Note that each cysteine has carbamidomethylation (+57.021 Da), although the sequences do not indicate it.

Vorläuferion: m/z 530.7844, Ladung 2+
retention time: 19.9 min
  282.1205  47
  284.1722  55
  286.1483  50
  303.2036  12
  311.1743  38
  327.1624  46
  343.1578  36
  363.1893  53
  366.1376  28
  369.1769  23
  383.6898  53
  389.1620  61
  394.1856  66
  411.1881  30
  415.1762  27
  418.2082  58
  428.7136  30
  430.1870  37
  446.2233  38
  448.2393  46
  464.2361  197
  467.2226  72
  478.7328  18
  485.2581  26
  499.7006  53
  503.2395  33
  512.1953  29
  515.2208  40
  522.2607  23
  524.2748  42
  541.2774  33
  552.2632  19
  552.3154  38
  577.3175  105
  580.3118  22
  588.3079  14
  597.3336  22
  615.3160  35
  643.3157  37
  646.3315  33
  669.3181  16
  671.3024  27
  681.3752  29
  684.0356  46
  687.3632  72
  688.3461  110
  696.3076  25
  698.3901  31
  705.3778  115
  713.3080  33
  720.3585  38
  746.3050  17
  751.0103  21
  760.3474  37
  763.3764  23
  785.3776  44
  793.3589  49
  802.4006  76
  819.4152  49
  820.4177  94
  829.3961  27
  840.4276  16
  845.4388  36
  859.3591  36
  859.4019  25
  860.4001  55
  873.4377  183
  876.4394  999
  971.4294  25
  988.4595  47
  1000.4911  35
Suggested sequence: ALGNQLTTDK
Conf.: confident, 99%
Molecular formula: C44H77N13O17
Monoisotopic mass: 1059.5560 Da
Precursor mass error: -1.7 ppm
Intensity explained: 48%
Cleavages seen: 6 of 9
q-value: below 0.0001
Neutral mass: 1059.554 Da
Labelled peaks: 363.1893: y3+ | 446.2233: y4-H2O+ | 464.2361: y4+ | 467.2226: b5-NH3+ | 577.3175: y5+ | 580.3118: b6-NH3+ | 597.3336: b6+ | 687.3632: y6-H2O+ | 688.3461: y6-NH3+ | 698.3901: b7+ | 705.3778: y6+ | 802.4006: y7-NH3+ | 819.4152: y7+ | 859.4019: y8-NH3+ | 876.4394: y8+

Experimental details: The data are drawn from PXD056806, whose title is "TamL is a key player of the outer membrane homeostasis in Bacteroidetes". Sample: Flavobacterium johnsoniae. Sample conditions: medium: CYE medium. The digesting enzyme was trypsin. The mass spectrometer used for acquisition was timsTOF Pro.